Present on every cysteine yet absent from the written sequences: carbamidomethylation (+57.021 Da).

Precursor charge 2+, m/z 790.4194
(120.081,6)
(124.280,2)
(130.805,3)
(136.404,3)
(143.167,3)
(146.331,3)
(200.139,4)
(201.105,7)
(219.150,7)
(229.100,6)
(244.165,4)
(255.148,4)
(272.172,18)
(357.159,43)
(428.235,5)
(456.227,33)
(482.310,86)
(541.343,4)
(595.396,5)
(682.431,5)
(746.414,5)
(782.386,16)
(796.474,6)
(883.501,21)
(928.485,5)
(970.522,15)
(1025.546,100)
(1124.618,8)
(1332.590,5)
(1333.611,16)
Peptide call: PMQVVPPVVNSGMPK
ID confidence: 0.90
Elemental formula: C70H118N18O19S2
Monoisotopic mass: 1578.8262 Da
Precursor error: -1.2 ppm
Bonds covered: 6 of 14
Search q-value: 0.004
Protein match: Transforming acidic coiled-coil-containing protein 2-like (LOC113498922, A0A7E5W2Z2)
Organism: Trichoplusia ni
Neutral mass: 1578.824 Da
Order not fixed by the main ion series: P1-M2, P7-M13, P14-K15
Peak assignments: a2+ at 201.105; b2+ at 229.100; y2+ at 244.165; b3+ at 357.159; a4+ at 428.235; b4+ at 456.227; y9+ at 928.485; y10+ at 1025.546; y11+ at 1124.618

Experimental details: The study covers Spodoptera frugiperda and Trichoplusia ni. Experimental condition: strain: High Five; material: cells; extract: tryptic peptides, high pH reversed-phase prefractionated; method: MaxQuant Andromeda peak list, HCD FTMS. The proteins had been digested by trypsin. Note that fragments of known charge are reported as if singly charged.